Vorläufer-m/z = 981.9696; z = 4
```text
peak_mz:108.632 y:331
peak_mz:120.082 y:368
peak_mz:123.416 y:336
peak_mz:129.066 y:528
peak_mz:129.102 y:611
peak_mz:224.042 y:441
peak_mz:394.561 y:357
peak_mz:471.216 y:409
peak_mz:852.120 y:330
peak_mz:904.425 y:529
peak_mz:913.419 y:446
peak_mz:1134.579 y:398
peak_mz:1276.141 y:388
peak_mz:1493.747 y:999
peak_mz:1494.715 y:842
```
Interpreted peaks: 129.102 -> y1-H2O, 904.425 -> y17 2+, 129.066 -> b2, 913.419 -> b9, 1134.579 -> b22-H2O 2+, 120.082 -> Imm-F
Candidates, best first:
1. GAQTASHM[Oxidation]IKPDLFFALDASPANDMSGDKNEFGQLGK 0.60
2. another sequence or form 0.40

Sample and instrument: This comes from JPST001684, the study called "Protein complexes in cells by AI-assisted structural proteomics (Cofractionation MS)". The sample is from Bacillus subtilis subsp. subtilis str. 168. Conditions of this sample: strain: 168. The enzyme used for digestion was trypsin. Note that the instrument was Q Exactive.